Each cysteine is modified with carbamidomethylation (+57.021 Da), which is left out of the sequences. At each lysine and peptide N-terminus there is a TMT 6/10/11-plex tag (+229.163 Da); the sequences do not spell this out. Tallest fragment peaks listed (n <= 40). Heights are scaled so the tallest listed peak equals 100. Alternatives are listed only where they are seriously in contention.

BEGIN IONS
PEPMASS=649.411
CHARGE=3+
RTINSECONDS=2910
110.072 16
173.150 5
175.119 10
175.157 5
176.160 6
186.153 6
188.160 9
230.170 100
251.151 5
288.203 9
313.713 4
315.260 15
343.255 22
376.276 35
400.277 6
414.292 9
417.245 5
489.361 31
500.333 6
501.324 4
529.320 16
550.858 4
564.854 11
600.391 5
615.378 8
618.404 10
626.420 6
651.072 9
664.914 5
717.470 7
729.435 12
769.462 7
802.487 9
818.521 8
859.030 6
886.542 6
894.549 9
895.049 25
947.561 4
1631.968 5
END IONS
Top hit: LGELKETVELK
Estimated confidence: 0.99
Modified residues: only the fixed ones; Chemical formula: C80[13C]12H159N16[15N]3O25; Calculated monoisotopic mass: 1945.2068 Da; Bonds covered: 9 of 10; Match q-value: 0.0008; Protein match: Golgin subfamily A member 2 (Golga2, Q921M4); Position in protein: 591-601; Order not fixed by the main ion series: L4-K5
Peaks accounted for:
cleaved tag	230.170
a1	315.260
b1	343.255
y1	376.276
b2	400.277
y2	489.361
b5²⁺	500.333
a3	501.324
b3	529.320
b6²⁺	564.854
y3-H2O	600.391
b7²⁺	615.378
y3	618.404
b8²⁺	664.914
y4	717.470
b9²⁺	729.435
y10²⁺	802.487
y5	818.521
y6	947.561

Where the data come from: The sample derives from Mus musculus. Experimental condition: strain: C57BL/6 background; material: tibialis anterior muscle; health: mixed: healthy and Duchenne muscular dystrophy models; time: 16 weeks of age; multiplexed genotypes: wild type, mdx, mdx52 (3 mice each); fraction: IEF fraction 70. The sample was digested using trypsin. Instrument: Q Exactive (fragmentation by HCD).